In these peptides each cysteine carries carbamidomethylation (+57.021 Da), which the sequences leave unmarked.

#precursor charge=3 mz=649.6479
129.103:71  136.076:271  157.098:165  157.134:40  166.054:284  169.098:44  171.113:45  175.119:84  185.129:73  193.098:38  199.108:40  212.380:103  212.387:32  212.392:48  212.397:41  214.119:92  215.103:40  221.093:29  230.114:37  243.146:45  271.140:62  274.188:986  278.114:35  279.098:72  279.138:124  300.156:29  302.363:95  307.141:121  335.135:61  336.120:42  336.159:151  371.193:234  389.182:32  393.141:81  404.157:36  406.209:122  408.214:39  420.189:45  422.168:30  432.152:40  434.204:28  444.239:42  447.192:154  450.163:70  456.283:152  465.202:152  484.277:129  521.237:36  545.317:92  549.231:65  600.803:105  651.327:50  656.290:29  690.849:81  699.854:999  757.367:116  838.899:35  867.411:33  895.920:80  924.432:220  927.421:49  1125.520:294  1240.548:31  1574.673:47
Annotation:
y12^2: 699.854
y2: 274.188
Y immonium: 136.076
y17^2: 924.432
b2: 157.098
a5: 406.209
y13^2: 757.367
y10^2: 600.803
b3: 214.119
y4: 545.317
y1: 175.119
internal-GGYD: 393.141
y12-H2O^2: 690.849
y16^2: 895.920
internal-YD: 279.098
a2: 129.103
b6: 549.231
b4: 271.140
internal-GGGY: 335.135
y11^2: 651.327
b10-H2O: 927.421
internal-PT-CO: 171.113
a4: 243.146
internal-GYD: 336.120
internal-DV: 215.103
internal-PT: 199.108
internal-GY-CO: 193.098
a6: 521.237
y14^2: 838.899
internal-GGY: 278.114
y15^2: 867.411
internal-PTNDID: 656.290
internal-TPT: 300.156
internal-GY: 221.093
b5: 434.204
Candidate: VGGGYDPTPTNDIDRDVR
Confidence in the match: 99%
PTMs: none
Monoisotopic mass: 1945.9130 Da
Bond coverage: 11 of 17

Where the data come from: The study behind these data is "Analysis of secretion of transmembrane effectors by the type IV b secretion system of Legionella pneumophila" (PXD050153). Species of origin: Legionella pneumophila. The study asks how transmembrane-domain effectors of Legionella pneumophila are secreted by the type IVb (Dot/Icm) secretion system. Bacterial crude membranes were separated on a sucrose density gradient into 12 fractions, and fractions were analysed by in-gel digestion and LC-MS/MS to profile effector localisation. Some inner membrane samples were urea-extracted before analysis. Proteolysis: trypsin. Recorded with HCD fragmentation (instrument: Q Exactive).